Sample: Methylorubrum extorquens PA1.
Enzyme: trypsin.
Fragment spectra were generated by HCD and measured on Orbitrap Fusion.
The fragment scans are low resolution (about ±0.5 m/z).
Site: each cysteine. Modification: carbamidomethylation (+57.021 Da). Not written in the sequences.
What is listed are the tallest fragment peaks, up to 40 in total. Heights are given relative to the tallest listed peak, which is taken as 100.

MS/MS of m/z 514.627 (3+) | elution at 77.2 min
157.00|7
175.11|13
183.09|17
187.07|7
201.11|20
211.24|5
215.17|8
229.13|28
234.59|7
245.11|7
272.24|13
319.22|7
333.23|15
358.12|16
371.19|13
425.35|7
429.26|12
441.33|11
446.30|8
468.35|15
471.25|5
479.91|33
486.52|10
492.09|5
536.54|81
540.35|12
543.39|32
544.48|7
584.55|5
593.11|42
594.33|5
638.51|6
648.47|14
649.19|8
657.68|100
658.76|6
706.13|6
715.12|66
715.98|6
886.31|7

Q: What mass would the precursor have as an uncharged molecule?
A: 1540.859 Da, i.e. (m/z − 1.00728) × 3.

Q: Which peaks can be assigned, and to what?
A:
y1 175.11
a2 201.11
b2-H2O 211.24
b2 229.13
b3 358.12
y7++ 429.26
b4 471.25
y8++ 479.91
y9++ 536.54
y10++ 593.11
y11-H2O++ 648.47
y11++ 657.68
y12++ 715.12

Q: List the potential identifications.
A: LDEILTAINDLRR
Posterior probability: 99%

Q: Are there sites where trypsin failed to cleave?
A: No cut occurred after R12, so the count is 1.